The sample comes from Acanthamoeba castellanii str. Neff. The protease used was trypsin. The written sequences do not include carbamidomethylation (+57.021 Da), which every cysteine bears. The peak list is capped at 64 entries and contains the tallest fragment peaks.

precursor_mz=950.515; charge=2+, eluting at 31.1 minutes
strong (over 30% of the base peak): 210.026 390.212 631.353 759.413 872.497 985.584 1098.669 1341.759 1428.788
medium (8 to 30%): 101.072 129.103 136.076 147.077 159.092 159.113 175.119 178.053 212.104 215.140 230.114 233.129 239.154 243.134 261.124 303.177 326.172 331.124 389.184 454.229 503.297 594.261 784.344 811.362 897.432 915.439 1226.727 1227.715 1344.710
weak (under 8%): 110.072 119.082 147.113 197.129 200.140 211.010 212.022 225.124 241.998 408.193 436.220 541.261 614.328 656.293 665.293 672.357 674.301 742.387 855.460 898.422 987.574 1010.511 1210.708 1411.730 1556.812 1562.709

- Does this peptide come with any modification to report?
  No modification to report.

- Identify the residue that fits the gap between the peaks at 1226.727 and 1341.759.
  It works out to 115.032, which fits aspartate (D) (residue mass 115.027).

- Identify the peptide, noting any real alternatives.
  #1 ELTQSDQLLLQQLSQR 99%

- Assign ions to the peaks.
  imm(Q) 101.07
y1 175.12
int(TQ-H2O) 212.10
a2 215.14
b2-H2O 225.12
int(TQ) 230.11
b2 243.13
y2 303.18
b3-H2O 326.17
int(QSD) 331.12
y3 390.21
b4-H2O 454.23
y4 503.30
b5-H2O 541.26
y5-NH3 614.33
y5 631.35
b6-H2O 656.29
b6 674.30
y6-NH3 742.39
y6 759.41
b7-H2O 784.34
y7-NH3 855.46
y7 872.50
b8-H2O 897.43
b8-NH3 898.42
b8 915.44
y8 985.58
b9-H2O 1010.51
y9 1098.67
y10 1226.73
y11 1341.76
y12 1428.79